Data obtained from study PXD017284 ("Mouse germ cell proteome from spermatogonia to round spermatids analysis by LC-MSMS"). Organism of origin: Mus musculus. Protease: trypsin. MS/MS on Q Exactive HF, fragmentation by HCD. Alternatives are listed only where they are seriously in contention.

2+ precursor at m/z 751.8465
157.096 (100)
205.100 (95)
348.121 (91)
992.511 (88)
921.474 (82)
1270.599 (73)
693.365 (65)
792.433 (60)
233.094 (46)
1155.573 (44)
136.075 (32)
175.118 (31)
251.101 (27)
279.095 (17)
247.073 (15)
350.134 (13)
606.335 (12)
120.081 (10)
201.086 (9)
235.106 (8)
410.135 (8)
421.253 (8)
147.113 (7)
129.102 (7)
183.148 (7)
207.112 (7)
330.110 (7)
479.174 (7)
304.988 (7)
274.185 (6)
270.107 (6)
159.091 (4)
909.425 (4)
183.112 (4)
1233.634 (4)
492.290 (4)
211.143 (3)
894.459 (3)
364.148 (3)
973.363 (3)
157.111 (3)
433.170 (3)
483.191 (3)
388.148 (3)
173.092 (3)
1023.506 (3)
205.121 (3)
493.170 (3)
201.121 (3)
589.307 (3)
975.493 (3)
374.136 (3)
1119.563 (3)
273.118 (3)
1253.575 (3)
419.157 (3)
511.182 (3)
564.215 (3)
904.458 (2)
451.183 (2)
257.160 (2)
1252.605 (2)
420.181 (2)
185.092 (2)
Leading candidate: TMDYAEVSNAFVR - 99%
Elemental formula: C65H99N17O22S
Calculated monoisotopic mass: 1501.6871 Da
Bonds covered: 11 of 12
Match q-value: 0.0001
Protein match: DNA-directed RNA polymerase III subunit RPC3 (Polr3c, Q9D483)
Position in protein: 138-150
Order not fixed by the main ion series: T1-M2
Identified fragments: 120.081 = immonium F; 136.075 = immonium Y; 173.092 = internal-AE-CO; 175.118 = y1; 201.086 = internal-AE; 205.100 = a2; 207.112 = internal-YA-CO; 233.094 = b2; 235.106 = internal-YA; 247.073 = internal-MD; 251.101 = internal-DY-CO; 257.160 = y2-NH3; 273.118 = internal-SNA; 274.185 = y2; 279.095 = internal-DY; 330.110 = b3-H2O; 348.121 = b3; 350.134 = internal-DYA; 364.148 = internal-YAE; 410.135 = internal-MDY; 421.253 = y3; 479.174 = internal-DYAE; 483.191 = a4; 492.290 = y4; 493.170 = b4-H2O; 511.182 = b4; 589.307 = y5-NH3; 606.335 = y5; 693.365 = y6; 792.433 = y7; 921.474 = y8; 975.493 = y9-NH3; 992.511 = y9; 1155.573 = y10; 1253.575 = y11-NH3; 1270.599 = y11